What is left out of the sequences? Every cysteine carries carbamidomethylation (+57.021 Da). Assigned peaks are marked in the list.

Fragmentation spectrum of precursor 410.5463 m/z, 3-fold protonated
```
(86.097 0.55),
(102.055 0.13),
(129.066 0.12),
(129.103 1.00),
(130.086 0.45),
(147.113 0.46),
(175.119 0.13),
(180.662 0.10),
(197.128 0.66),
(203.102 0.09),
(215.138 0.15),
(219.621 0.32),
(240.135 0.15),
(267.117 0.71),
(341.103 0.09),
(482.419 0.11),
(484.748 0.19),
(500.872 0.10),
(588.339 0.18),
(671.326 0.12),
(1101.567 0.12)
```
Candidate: none found
Precursor neutral mass: 1228.617 Da

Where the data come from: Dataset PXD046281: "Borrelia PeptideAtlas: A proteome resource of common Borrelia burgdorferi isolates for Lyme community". The sample originates from Borreliella burgdorferi. Experimental condition: strain: B31-5A4; method: Q Exactive.